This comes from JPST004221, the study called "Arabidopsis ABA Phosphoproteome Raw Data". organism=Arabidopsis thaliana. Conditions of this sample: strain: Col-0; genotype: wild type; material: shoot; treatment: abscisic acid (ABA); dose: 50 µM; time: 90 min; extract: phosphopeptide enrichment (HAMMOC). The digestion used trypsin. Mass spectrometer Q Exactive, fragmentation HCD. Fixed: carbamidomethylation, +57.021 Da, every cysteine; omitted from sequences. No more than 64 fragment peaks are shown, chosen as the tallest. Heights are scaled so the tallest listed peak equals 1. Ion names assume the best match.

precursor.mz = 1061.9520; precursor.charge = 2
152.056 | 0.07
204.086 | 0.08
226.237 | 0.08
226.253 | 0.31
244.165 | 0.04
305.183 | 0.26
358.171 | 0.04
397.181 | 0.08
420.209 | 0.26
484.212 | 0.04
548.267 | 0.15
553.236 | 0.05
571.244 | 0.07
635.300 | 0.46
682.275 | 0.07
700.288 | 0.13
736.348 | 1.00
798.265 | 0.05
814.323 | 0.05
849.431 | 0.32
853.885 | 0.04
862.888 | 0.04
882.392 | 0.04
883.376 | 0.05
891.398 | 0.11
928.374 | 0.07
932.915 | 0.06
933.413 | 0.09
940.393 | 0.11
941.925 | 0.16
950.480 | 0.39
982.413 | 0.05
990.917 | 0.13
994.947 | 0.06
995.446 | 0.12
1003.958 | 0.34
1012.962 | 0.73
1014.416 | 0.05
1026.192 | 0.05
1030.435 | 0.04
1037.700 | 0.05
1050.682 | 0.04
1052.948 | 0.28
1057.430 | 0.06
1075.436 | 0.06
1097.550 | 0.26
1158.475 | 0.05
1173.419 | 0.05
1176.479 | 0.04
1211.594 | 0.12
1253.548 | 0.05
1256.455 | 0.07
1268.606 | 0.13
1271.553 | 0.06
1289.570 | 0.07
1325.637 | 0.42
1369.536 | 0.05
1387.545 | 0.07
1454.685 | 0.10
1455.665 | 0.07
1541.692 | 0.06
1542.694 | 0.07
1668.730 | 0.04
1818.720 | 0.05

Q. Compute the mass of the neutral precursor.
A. The expression (m/z − 1.00728) × 2 evaluates to 2121.889 Da.

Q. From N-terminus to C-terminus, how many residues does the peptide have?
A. 22 residues.

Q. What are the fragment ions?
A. 305.183 [y3], 358.171 [b5], 397.181 [b6-H2O], 420.209 [y4], 484.212 [b7-H3PO4], 548.267 [y5], 571.244 [b8-H3PO4], 635.300 [y6], 700.288 [b9-H3PO4], 736.348 [y7], 798.265 [b9], 814.323 [b11-H3PO4], 849.431 [y8], 862.888 [y18-H3PO4++], 883.376 [y17++], 891.398 [y19-H3PO4++], 928.374 [b12-H3PO4], 940.393 [y19++], 941.925 [y20-H3PO4++], 950.480 [y9], 982.413 [y20-NH3++], 990.917 [y20++], 1012.962 [precursor-H3PO4++], 1052.948 [precursor-H2O++], 1075.436 [b13-H3PO4], 1097.550 [y10], 1173.419 [b13], 1176.479 [b14-H3PO4], 1211.594 [y11], 1256.455 [b14-H2O], 1268.606 [y12], 1289.570 [b15-H3PO4], 1325.637 [y13], 1369.536 [b15-H2O], 1387.545 [b15], 1454.685 [y14], 1541.692 [y15], 1542.694 [y15 M+1], 1818.720 [b19]

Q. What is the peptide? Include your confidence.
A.
1. AATGGGS(ph)SEGGNFTITSQDGTK (confidence 0.90)
2. AATGGGSS(ph)EGGNFTITSQDGTK (confidence 0.10)

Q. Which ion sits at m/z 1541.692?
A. Ion y15 is the peak at m/z 1541.692: the last 15 residues (SEGGNFTITSQDGTK), charge 1+.